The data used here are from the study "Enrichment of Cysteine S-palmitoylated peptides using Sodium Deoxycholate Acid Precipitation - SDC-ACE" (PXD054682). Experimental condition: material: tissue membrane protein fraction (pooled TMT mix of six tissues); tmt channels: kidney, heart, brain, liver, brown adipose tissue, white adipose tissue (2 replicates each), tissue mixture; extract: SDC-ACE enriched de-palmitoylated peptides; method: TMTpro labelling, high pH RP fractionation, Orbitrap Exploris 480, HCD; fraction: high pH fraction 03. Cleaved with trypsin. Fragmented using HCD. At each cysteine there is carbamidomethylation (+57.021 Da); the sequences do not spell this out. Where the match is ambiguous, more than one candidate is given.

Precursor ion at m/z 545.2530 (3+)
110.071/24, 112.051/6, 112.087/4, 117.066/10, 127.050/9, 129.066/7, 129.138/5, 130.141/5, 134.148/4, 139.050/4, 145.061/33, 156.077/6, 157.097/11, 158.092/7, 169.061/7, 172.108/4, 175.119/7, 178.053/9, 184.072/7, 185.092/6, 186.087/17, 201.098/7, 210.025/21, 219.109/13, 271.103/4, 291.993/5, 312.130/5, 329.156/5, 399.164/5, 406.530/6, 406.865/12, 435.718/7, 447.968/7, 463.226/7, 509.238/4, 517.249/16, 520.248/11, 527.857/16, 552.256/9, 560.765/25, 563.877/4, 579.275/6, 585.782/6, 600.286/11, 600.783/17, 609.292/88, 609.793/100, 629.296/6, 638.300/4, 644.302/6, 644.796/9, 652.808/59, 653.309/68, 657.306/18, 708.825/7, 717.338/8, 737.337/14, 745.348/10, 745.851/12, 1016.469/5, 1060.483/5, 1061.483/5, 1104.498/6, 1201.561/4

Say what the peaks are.
175.119 y1; 463.226 y5; 520.248 y6; 657.306 y7; 329.156 y7++; 435.718 y9++; 517.249 y10++; 560.765 y11++; 609.292 y12++; 652.808 y13++; 745.348 y15++; 145.061 b2; 158.092 y1-NH3; 1016.469 y10-NH3; 552.256 y11-NH3++; 600.286 y12-H2O++; 600.783 y12-NH3++; 127.050 b2-H2O; 184.072 b3-H2O; 312.130 b4-H2O; 399.164 b5-H2O; 117.066 a2; 157.097 internal SP-CO; 185.092 internal SP; 186.087 internal GQ; 110.071 Imm-H; 112.087 Imm-R-NH3; 609.793 y12++ iso1; 653.309 y13++ iso1; 745.851 y15++ iso1

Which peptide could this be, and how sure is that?
GSGQSPSYGRHGSGSGR (confident, 99%)

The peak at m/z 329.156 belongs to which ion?
Ion y7++ is the peak at m/z 329.156: the last 7 residues (HGSGSGR), charge 2+.